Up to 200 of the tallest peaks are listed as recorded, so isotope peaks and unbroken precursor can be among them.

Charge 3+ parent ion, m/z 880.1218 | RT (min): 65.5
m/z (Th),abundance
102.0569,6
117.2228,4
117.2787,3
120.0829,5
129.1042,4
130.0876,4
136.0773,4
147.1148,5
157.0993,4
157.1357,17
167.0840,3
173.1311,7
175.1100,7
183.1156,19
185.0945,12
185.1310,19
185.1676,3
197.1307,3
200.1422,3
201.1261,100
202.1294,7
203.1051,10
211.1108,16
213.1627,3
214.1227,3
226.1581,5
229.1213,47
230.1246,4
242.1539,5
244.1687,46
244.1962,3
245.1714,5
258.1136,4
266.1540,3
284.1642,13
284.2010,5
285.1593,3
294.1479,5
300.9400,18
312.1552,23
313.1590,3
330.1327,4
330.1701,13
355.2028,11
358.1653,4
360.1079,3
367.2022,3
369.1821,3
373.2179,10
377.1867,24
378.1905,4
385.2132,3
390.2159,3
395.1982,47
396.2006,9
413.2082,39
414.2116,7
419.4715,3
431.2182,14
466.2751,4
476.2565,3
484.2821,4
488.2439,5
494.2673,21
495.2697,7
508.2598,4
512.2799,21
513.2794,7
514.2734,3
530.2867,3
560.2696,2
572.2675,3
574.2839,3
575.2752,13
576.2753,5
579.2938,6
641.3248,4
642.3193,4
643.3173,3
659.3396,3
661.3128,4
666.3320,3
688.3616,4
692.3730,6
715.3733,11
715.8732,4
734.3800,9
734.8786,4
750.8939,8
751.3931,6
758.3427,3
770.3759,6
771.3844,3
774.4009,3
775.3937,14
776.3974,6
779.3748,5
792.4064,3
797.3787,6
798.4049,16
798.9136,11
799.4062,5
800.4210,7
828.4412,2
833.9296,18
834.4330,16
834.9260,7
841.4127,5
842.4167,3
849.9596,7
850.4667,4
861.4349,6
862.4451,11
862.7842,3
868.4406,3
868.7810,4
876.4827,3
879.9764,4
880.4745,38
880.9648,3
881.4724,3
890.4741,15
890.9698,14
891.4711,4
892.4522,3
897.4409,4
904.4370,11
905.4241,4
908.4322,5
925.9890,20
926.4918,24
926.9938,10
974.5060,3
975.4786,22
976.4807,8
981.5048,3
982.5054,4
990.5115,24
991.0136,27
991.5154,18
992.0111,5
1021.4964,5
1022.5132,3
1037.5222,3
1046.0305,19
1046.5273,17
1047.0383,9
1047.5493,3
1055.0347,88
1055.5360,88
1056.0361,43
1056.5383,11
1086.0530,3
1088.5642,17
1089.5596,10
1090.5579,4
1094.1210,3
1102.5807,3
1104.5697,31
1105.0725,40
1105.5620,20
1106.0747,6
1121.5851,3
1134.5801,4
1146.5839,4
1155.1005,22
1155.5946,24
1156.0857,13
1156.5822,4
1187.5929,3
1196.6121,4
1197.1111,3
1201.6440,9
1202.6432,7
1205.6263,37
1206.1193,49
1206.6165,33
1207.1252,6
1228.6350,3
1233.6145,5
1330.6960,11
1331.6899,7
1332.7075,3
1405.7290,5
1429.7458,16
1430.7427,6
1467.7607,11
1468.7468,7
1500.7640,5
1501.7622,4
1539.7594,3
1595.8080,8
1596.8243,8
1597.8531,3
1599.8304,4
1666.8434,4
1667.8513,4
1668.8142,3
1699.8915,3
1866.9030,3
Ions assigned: 147.1148 -> y1, 244.1687 -> y2, 373.2179 -> y3, 488.2439 -> y4, 575.2752 -> y5, 688.3616 -> y6, 775.3937 -> y7, 904.4370 -> y8, 975.4786 -> y9, 1088.5642 -> y10, 1201.6440 -> y11, 1330.6960 -> y12, 1467.7607 -> y13, 734.3800 -> y13(2+), 1595.8080 -> y15, 798.4049 -> y15(2+), 1666.8434 -> y16, 833.9296 -> y16(2+), 890.4741 -> y17(2+), 925.9890 -> y18(2+), 990.5115 -> y19(2+), 1055.0347 -> y20(2+), 1104.5697 -> y21(2+), 1155.1005 -> y22(2+), 1205.6263 -> y23(2+), 229.1213 -> b2, 330.1701 -> b3, 431.2182 -> b4, 530.2867 -> b5, 659.3396 -> b6, 129.1042 -> y1-18, 130.0876 -> y1-17, 226.1581 -> y2-18, 355.2028 -> y3-18, 981.5048 -> y19-18(2+), 1046.0305 -> y20-18(2+), 1146.5839 -> y22-17(2+), 1196.6121 -> y23-18(2+), 211.1108 -> b2-18, 312.1552 -> b3-18, 413.2082 -> b4-18, 512.2799 -> b5-18, 641.3248 -> b6-18, 770.3759 -> b7-18, 841.4127 -> b8-18, 102.0569 -> a1, 201.1261 -> a2, 175.1100 -> int. TT-28, 185.0945 -> int. TT-18, 203.1051 -> int. TT, 242.1539 -> int. LAG, 330.1327 -> int. EEA, 358.1653 -> int. VEE, 385.2132 -> int. EALA, 202.1294 -> a2 isotope, 230.1246 -> b2 isotope, 245.1714 -> y2 isotope, 313.1590 -> b3-18 isotope, 414.2116 -> b4-18 isotope, 513.2794 -> b5-18 isotope, 576.2753 -> y5 isotope, 734.8786 -> y13(2+) isotope, 771.3844 -> b7-18 isotope, 776.3974 -> y7 isotope, 798.9136 -> y15(2+) isotope, 834.4330 -> y16(2+) isotope, 842.4167 -> b8-18 isotope, 890.9698 -> y17(2+) isotope, 891.4711 -> y17(2+) 2nd isotope, 926.4918 -> y18(2+) isotope, 926.9938 -> y18(2+) 2nd isotope, 976.4807 -> y9 isotope, 991.0136 -> y19(2+) isotope, 991.5154 -> y19(2+) 2nd isotope, 992.0111 -> y19(2+) 3rd isotope, 1046.5273 -> y20-18(2+) isotope, 1047.0383 -> y20-18(2+) 2nd isotope, 1047.5493 -> y20-18(2+) 3rd isotope, 1055.5360 -> y20(2+) isotope, 1056.0361 -> y20(2+) 2nd isotope, 1056.5383 -> y20(2+) 3rd isotope, 1089.5596 -> y10 isotope, 1090.5579 -> y10 2nd isotope, 1105.0725 -> y21(2+) isotope, 1155.5946 -> y22(2+) isotope, 1197.1111 -> y23-18(2+) isotope, 1202.6432 -> y11 isotope, 1206.1193 -> y23(2+) isotope, 1206.6165 -> y23(2+) 2nd isotope, 1207.1252 -> y23(2+) 3rd isotope, 1331.6899 -> y12 isotope, 1596.8243 -> y15 isotope, 1667.8513 -> y16 isotope
Potential peptides: {"EVTTVEEALAGAHEILAESISDEPK": "99%"}
Mods: none; Precursor error: +15.7 ppm; Matched intensity: 68%; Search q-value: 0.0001; Species: Carnobacterium maltaromaticum; Neutral mass: 2637.344 Da
Probably mixed in: AIVNADDEIVVAPVMQLSLSFDHR, 3+, precursor 880.47. Ions: 185.1310 -> b2, 284.2010 -> b3, 574.2839 -> y4, 661.3128 -> y5, 774.4009 -> y6, 861.4349 -> y7, 1102.5807 -> y9, 1233.6145 -> y10, 1429.7458 -> y12

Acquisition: The proteins underwent trypsin digestion. Data were collected with HCD fragmentation on Q Exactive HF-X.